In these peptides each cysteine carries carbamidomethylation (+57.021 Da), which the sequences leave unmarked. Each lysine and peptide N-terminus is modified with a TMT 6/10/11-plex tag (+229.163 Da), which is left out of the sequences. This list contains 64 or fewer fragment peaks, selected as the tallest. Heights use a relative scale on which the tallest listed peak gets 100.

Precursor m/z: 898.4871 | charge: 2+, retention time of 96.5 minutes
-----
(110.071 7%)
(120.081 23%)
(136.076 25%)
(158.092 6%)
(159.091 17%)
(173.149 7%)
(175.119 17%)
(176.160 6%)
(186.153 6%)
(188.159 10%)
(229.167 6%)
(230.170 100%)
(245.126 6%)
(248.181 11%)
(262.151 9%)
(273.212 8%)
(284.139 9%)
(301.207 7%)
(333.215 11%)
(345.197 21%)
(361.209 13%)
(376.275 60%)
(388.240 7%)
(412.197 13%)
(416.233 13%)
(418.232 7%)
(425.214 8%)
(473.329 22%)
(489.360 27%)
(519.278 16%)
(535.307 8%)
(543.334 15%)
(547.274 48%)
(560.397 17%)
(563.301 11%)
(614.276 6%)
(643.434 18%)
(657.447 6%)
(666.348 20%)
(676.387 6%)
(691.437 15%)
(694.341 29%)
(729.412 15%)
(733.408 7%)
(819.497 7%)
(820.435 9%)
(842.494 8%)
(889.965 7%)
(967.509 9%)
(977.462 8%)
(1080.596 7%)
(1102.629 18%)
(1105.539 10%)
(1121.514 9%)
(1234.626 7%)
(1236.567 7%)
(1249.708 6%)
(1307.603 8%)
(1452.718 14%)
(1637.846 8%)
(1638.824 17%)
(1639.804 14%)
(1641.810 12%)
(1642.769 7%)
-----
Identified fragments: 376.28 (y1), 489.36 (y2), 560.40 (y3), 691.44 (y4), 819.50 (y5), 1102.63 (y7), 1249.71 (y8), 361.21 (b1), 418.23 (b2), 547.27 (b3), 694.34 (b4), 1105.54 (b7), 1236.57 (b8), 1307.60 (b9), 333.22 (a1), 519.28 (a3), 666.35 (a4), 889.97 (parent-NH3 2+), 412.20 (internal PWQ), 614.28 (internal PWQMA), 120.08 (immonium F), 159.09 (immonium W), 230.17 (tag ion)
Rank 1: MGEFPWQMAIK
Conf.: 99%
Modifications: only the fixed ones
Chemical formula: C78[13C]8H132N16[15N]2O19S2
Monoisotopic mass: 1794.9567 Da
Matched intensity: 54%
Bonds covered: 9 of 10
Source protein: Complement factor I (CFI, A0A3Q1MIF4)
Position in protein: 384-394
Taxon: Bos taurus
Observed mass: 1794.960 Da
Residues the ladder does not order: P5-W6

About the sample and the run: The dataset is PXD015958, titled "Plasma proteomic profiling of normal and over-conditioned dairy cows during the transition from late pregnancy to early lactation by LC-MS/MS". Source organism: Bos taurus. Sample conditions: strain: Holstein; material: blood plasma. The protease used was trypsin. The instrument in this experiment was Q Exactive Plus.